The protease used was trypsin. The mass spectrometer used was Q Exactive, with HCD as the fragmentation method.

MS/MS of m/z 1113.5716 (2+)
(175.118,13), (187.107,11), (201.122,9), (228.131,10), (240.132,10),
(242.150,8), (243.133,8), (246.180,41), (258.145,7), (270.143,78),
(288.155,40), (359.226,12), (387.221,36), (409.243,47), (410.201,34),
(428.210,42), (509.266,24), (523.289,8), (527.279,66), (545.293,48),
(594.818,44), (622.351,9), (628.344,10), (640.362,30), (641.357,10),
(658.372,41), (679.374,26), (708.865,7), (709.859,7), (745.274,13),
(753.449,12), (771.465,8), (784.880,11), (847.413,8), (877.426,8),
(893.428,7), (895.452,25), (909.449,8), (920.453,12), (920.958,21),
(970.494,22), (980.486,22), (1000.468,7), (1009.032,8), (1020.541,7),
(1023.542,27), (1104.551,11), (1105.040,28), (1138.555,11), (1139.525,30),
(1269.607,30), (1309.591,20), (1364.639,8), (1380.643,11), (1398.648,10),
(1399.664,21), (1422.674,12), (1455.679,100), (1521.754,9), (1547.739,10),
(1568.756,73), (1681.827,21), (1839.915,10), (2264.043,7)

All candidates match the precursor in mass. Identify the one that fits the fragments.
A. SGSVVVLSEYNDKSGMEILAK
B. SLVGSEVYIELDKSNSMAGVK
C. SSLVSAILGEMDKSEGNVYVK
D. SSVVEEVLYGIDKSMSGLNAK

The answer is C. Number of matched b and y ions: 0 for A, 2 for B, 23 for C and 0 for D.

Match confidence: 0.99
Annotated peaks:
y13: 1455.679
b3-H2O: 270.143
y14: 1568.756
b6-H2O: 527.279
b6: 545.293
y3: 409.243
b7: 658.372
y2: 246.180
b3: 288.155
b4: 387.221
b7-H2O: 640.362
y11: 1269.607
precursor-NH3++: 1105.040
y9: 1023.542
y6: 679.374
y8: 895.452
y15: 1681.827
y17++ 13C: 920.958
b8-H2O: 753.449
y17++: 920.453
a4: 359.226
int VS: 187.107
y10: 1138.555
precursor-H2O++: 1104.551
y12-H2O: 1380.643
y14++: 784.880
y12: 1398.648
int VSA-H2O: 240.132
y17: 1839.915
b15: 1547.739
int SL: 201.122
y5: 622.351
b8: 771.465
y8-H2O: 877.426
b18++: 909.449
int VSA: 258.145
b14++: 709.859